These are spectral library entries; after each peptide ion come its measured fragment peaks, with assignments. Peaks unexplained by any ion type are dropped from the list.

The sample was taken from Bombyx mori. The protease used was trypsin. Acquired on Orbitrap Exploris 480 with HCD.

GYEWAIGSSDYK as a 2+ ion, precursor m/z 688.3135
147.113 17 y1
159.092 36 W immonium
193.098 100 a2
221.093 44 b2
258.123 8 int(WA)
310.177 32 y2
332.124 12 b3-18
347.122 7 int(GSSD)
350.136 27 b3
512.237 10 y4
599.269 11 y5
607.251 8 b5
656.290 64 y6
769.375 43 y7
840.412 47 y8
1026.492 25 y9
1155.529 7 y10
How sure: high, 99%

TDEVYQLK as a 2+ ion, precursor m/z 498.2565
129.102 37 y1-18
130.087 20 y1-17
136.076 100 Y immonium
147.113 36 y1
189.087 51 a2
217.082 82 b2
260.197 36 y2
346.126 25 b3
371.230 18 y3-17
388.254 14 y3
391.200 15 int(VYQ)
551.320 62 y4
650.389 32 y5
779.432 35 y6
894.459 22 y7
How sure: high, 99%

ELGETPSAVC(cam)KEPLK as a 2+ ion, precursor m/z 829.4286
187.072 33 int(GE)
213.088 5 int(ET-18)
215.140 36 a2
225.124 16 b2-18
231.098 6 int(ET)
243.134 11 b2
270.109 10 int(GET-18)
288.120 21 int(GET)
289.132 5 int(C(cam)K)
300.156 9 b3
357.250 21 y3
401.204 5 a4
411.188 6 b4-18
429.199 7 b4
486.297 4 y4
512.236 13 b5-18
530.246 5 b5
564.809 27 y10^2
614.391 4 y5
615.332 15 y11^2
643.324 6 int(PSAVC(cam)K)
708.365 11 y13^2
774.420 16 y6
820.424 16 precursor-18^2
873.484 11 y7
944.527 8 y8
1031.557 12 y9
1128.611 100 y10
1229.660 21 y11
1301.609 5 b12
1415.724 14 y13
How sure: high, 99%

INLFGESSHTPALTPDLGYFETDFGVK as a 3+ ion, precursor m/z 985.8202
211.108 13 b2-17
213.088 52 int(PD)
228.135 100 b2
303.204 11 y3
314.135 10 int(TPD)
326.174 13 int(PDL)
341.219 31 b3
450.272 27 y4
546.257 6 int(PDLGY)
565.299 9 y5
666.348 19 y6
744.359 15 y13^2
795.391 23 y7
942.460 41 y8
1086.525 27 b10
1105.523 20 y9
1162.546 52 y10
1254.616 20 b12
1275.630 23 y11
1367.700 17 b13
1390.661 14 y12
1450.740 17 b14-18
1468.749 15 b14
1487.711 58 y13
1588.761 9 y14
1869.937 11 y17
How sure: high, 99%

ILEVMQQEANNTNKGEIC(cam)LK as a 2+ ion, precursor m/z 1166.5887
199.181 52 a2
227.176 74 b2
260.107 16 int(MQ)
260.198 17 y2
342.203 23 int(LEV)
356.219 100 b3
420.229 70 y3
455.288 46 b4
473.248 16 int(LEVM)
533.315 29 y4
586.329 21 b5
719.378 51 y6
842.448 14 b7
847.472 22 y7
865.423 20 y15-17^2
873.930 16 y15^2
939.451 31 y16^2
961.512 23 y8
971.481 15 b8
988.982 34 y17^2
1053.511 25 y18^2
1062.568 20 y9
1157.580 16 precursor-18^2
1158.074 38 precursor-17^2
1176.602 26 y10
1290.649 44 y11
1344.658 15 y12-17
1361.687 52 y12
1473.696 16 y13-17
1490.725 58 y13
1601.767 35 y14-17
1618.788 45 y14
1729.833 29 y15-17
1746.851 28 y15
1799.852 14 b16
1877.896 40 y16
How sure: high, 99%